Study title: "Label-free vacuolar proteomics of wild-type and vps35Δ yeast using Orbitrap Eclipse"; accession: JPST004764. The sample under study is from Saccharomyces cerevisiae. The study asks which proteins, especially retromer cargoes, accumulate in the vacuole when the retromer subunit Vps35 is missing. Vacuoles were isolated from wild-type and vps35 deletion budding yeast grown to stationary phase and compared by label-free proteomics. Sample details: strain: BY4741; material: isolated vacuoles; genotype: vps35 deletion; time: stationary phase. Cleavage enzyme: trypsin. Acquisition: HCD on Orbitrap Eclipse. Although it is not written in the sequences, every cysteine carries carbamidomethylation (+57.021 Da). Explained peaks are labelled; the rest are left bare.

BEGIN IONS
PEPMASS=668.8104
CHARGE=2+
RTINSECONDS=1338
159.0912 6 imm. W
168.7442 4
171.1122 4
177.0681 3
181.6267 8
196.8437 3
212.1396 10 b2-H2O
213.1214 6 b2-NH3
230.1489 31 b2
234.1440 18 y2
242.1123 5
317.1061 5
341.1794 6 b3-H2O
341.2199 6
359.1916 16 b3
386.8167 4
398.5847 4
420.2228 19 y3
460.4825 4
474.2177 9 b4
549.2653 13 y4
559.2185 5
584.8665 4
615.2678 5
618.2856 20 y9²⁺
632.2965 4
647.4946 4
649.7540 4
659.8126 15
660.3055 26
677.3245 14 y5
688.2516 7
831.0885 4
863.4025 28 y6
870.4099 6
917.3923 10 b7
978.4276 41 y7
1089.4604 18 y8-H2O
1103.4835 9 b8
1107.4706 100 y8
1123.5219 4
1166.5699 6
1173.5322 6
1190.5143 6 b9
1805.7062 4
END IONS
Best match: TKEDWQEWSK [0.99]
Modifications: none
Formula: C60H85N15O20
Calculated monoisotopic mass: 1335.6095 Da
Observed mass: 1335.606 Da